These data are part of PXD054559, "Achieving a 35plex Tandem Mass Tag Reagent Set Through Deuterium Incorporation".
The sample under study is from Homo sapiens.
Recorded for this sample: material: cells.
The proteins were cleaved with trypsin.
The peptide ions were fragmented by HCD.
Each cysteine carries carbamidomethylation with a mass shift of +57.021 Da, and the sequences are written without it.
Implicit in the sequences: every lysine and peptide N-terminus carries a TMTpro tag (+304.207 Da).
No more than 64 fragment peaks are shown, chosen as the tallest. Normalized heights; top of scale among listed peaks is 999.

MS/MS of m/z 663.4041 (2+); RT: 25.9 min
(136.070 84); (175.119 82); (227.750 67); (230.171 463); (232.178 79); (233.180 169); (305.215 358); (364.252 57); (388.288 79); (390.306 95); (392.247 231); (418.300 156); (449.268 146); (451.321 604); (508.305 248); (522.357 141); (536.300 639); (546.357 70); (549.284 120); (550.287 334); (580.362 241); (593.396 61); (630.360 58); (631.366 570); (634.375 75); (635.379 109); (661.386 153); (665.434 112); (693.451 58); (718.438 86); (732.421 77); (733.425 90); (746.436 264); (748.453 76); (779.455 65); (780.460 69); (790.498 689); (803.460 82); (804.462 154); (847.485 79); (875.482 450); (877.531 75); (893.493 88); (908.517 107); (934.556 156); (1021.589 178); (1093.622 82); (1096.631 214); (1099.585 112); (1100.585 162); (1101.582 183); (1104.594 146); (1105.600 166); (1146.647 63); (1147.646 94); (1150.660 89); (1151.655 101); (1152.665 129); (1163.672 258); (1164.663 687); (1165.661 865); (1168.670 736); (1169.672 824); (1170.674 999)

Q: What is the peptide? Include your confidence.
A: SGSPLEK
Reliability: 0.90

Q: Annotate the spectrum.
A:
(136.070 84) unassigned; (175.119 82) unassigned; (227.750 67) unassigned; (230.171 463) unassigned; (232.178 79) unassigned; (233.180 169) unassigned; (305.215 358) tag ion; (364.252 57) a1; (388.288 79) unassigned; (390.306 95) unassigned; (392.247 231) b1; (418.300 156) unassigned; (449.268 146) b2; (451.321 604) y1; (508.305 248) a3; (522.357 141) unassigned; (536.300 639) b3; (546.357 70) unassigned; (549.284 120) unassigned; (550.287 334) unassigned; (580.362 241) y2; (593.396 61) unassigned; (630.360 58) unassigned; (631.366 570) unassigned; (634.375 75) unassigned; (635.379 109) unassigned; (661.386 153) unassigned; (665.434 112) unassigned; (693.451 58) y3; (718.438 86) a5; (732.421 77) unassigned; (733.425 90) unassigned; (746.436 264) b5; (748.453 76) unassigned; (779.455 65) unassigned; (780.460 69) unassigned; (790.498 689) y4; (803.460 82) unassigned; (804.462 154) unassigned; (847.485 79) a6; (875.482 450) b6; (877.531 75) y5; (893.493 88) unassigned; (908.517 107) unassigned; (934.556 156) y6; (1021.589 178) unassigned; (1093.622 82) unassigned; (1096.631 214) unassigned; (1099.585 112) unassigned; (1100.585 162) unassigned; (1101.582 183) unassigned; (1104.594 146) unassigned; (1105.600 166) unassigned; (1146.647 63) unassigned; (1147.646 94) unassigned; (1150.660 89) unassigned; (1151.655 101) unassigned; (1152.665 129) unassigned; (1163.672 258) unassigned; (1164.663 687) unassigned; (1165.661 865) unassigned; (1168.670 736) unassigned; (1169.672 824) unassigned; (1170.674 999) unassigned

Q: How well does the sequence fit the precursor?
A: Against the calculated m/z of 663.3997, the error is +6.7 ppm.

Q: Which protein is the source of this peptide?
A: Eukaryotic translation initiation factor 4E transporter (EIF4ENIF1, Q9NRA8), residues 136 to 142.